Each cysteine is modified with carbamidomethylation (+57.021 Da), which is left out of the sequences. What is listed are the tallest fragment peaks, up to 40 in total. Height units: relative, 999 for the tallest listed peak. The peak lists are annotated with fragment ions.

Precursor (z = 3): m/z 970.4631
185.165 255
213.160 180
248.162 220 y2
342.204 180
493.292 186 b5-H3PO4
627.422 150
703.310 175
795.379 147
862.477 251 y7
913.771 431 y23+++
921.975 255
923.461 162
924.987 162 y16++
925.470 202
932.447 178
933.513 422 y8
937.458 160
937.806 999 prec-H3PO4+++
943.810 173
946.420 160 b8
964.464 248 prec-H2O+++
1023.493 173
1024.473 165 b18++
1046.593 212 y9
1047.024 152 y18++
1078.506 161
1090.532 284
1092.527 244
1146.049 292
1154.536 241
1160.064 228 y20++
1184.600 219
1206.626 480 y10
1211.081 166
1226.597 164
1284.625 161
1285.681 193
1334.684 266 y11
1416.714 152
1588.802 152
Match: AVPRS[Phospho]PEEDGKDTLQCIAEMLQITK
Reliability: 0.90
Modified residues: phosphorylation on S5; Calculated monoisotopic mass: 2908.3712 Da; Mass error: -1.3 ppm; Explained intensity: 49%; Cleavages seen: 11 of 24; Source protein: Phosphatidylinositide phosphatase SAC2 (Inpp5f, Q8CDA1); Residues: 710-734; Order taken from the database: A1-V2, P3-S5, P6-E7, G10-L14, E19-I23, T24-K25

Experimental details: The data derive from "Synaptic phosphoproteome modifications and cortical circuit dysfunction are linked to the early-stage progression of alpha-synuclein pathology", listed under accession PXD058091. The sample was taken from Mus musculus. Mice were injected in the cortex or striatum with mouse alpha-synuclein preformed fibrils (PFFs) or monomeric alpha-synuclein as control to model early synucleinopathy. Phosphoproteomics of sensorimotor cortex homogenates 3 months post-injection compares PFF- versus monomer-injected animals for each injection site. The sample: strain: C57; material: sensorimotor cortex homogenate; treatment: alpha-synuclein preformed fibrils; time: 3 months post-injection; extract: phosphopeptide enrichment (PolyMAC). Proteins were subjected to digestion with trypsin. Fragmentation by HCD; spectra measured on Orbitrap Fusion Lumos.